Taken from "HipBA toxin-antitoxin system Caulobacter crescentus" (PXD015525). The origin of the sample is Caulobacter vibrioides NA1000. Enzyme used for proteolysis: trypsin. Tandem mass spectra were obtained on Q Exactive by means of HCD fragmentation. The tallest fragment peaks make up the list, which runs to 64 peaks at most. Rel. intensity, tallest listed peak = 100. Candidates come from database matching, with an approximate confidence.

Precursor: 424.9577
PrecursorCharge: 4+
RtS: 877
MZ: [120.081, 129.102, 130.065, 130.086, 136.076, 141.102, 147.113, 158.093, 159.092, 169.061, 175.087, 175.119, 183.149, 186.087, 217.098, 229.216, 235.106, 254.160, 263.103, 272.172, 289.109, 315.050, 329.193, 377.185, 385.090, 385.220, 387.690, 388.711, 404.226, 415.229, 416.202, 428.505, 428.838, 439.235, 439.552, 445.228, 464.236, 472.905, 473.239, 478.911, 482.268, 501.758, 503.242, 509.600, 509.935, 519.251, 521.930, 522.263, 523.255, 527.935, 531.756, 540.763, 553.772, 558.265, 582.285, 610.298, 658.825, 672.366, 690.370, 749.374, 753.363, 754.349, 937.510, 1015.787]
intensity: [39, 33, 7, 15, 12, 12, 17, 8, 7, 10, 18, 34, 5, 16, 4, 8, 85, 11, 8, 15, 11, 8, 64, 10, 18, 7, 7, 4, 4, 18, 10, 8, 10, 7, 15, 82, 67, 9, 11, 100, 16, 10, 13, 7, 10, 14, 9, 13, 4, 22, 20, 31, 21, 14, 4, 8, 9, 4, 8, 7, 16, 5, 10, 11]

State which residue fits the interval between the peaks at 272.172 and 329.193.
Difference 57.021, in line with glycine (G) (residue mass 57.021).

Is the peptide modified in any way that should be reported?
None.

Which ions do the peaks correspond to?
175.119 y1 +R; 272.172 y2 +P; 329.193 y3 +G; 558.265 y5 +ND; 540.763 y10(2+); 445.228 y12(3+) +PR; 478.911 y13(3+) +T; 527.935 y14(3+) +F; 263.103 b2 +DF; 158.093 y1-17; 254.160 y2-18; 531.756 y10-18(2+); 610.298 y11-17(2+); 658.825 y12-17(2+); 235.106 a2; 120.081 immonium F

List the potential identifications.
DFTPRPPRGDNDGPR
Probability correct: 99%

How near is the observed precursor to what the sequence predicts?
m/z (calc) = 424.9592; error = -3.6 ppm.